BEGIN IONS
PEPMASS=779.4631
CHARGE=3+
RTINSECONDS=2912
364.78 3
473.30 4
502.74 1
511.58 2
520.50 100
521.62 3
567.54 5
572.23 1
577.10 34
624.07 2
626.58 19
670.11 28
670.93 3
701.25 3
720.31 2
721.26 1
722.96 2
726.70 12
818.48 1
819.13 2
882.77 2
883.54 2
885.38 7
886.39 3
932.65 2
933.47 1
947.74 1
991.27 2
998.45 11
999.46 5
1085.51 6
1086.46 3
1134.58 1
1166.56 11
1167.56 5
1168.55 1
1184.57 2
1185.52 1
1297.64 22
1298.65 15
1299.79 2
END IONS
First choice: [Acetyl]-AELSEEALLSVLPTIRVPK[TMT6plex] (very high, 99%)
Elemental formula: C103[13C]4H183N24[15N]O32 | Calculated mass: 2335.3566 Da | Precursor mass error: +4.7 ppm | Matched intensity: 89% | Cleavages seen: 9 of 18 | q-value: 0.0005 | Organism: Homo sapiens | Observed mass: 2335.367 Da | Order not fixed by the main ion series: A1-L3, S4-E6, A7-L8, P13-I15, R16-V17, P18-K19
Ion assignments:
y4++ 364.78
y2 473.30
y7++ 520.50
y8++ 577.10
y9++ 626.58
y10++ 670.11
b6 701.25
y11++ 726.70
b8 885.38
b8 iso1 886.39
b17++ 932.65
y16++ 991.27
b9 998.45
b9 iso1 999.46
b10 1085.51
b10 iso1 1086.46
b11-H2O 1166.56
b11-H2O iso1 1167.56
b11 1184.57
b11 iso1 1185.52
b12 1297.64
b12 iso1 1298.65

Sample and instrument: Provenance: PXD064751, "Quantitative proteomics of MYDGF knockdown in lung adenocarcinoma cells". Material from Homo sapiens was analysed. Proteins were subjected to digestion with trypsin. Mass spectrometer: Orbitrap Fusion Lumos. Fragmentation method: CID. Fragment m/z values are accurate only to about 0.5.